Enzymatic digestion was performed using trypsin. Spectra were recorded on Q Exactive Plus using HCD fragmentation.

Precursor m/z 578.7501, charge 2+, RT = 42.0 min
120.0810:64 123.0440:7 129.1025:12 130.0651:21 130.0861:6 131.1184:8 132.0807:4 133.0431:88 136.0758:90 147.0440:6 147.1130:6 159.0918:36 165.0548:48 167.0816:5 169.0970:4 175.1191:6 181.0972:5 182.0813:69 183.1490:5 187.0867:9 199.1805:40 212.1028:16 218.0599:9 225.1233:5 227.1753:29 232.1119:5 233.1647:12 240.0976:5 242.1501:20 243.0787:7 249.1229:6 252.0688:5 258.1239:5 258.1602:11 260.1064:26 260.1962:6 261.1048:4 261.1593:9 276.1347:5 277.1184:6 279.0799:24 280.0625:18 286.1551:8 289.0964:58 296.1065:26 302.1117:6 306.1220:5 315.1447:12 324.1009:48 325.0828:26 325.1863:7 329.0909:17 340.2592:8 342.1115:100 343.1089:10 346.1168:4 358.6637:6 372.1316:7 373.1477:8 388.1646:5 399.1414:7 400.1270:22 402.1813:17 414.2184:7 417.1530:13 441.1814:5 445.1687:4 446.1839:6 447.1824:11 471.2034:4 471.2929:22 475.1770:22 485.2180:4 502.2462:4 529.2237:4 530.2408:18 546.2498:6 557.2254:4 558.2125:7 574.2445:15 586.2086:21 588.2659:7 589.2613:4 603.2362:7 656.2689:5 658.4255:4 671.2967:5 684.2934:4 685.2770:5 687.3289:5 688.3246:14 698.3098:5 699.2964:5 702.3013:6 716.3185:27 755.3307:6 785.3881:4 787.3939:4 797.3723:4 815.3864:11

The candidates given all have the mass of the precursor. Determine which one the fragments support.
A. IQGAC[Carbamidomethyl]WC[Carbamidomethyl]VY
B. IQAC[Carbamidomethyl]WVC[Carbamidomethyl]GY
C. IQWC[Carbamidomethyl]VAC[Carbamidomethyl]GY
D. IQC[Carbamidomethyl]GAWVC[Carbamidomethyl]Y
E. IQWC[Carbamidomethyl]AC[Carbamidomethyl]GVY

The answer is D.

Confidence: confident
Peak identities:
| m/z | ion |
|---|---|
| 342.11 | y2 |
| 136.08 | immonium Y |
| 133.04 | immonium C(cam) |
| 182.08 | y1 |
| 289.10 | internal C[Carbamidomethyl]GA |
| 324.10 | y2-18 |
| 159.09 | immonium W |
| 716.32 | b6 |
| 475.18 | internal C[Carbamidomethyl]GAW |
| 242.15 | b2 |
| 530.24 | b5 |
| 402.18 | b3 |
| 688.32 | a6 |
| 417.15 | internal QC[Carbamidomethyl]GA |
| 315.14 | internal GAW |
| 815.39 | b7 |
| 446.18 | internal WVC[Carbamidomethyl] |
| 225.12 | b2-17 |
| 699.30 | b6-17 |
| 441.18 | y3 |
| 787.39 | a7 |
| 797.37 | b7-18 |
| 502.25 | a5 |
| 346.12 | internal QC[Carbamidomethyl]G |